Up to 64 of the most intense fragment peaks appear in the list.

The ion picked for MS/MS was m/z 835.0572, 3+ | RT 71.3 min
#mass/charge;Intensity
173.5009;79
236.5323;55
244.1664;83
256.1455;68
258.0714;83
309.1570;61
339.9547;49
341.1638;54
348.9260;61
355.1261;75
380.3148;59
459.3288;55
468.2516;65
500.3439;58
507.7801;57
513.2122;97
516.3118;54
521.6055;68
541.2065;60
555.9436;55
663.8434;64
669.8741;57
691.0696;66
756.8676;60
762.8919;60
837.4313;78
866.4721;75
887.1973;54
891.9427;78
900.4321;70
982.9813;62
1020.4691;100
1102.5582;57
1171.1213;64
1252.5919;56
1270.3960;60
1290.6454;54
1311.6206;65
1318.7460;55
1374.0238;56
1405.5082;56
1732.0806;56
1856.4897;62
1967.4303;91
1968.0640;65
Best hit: [+27.9949]-GDGPWYQFPTPEKEFIDHSPK, tentative
Peak annotations: 244.1664 y2 | 258.0714 b3 | 355.1261 b4 | 513.2122 a5 | 541.2065 b5 | 663.8434 y11^2 | 762.8919 y13^2 | 891.9427 y15-NH3^2

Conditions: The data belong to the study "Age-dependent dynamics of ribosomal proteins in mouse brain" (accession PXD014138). The sample was prepared from Mus musculus. Recorded for this sample: strain: CD-1 IGS. The proteins were cleaved with trypsin. Measurements were performed with Orbitrap Fusion as the instrument.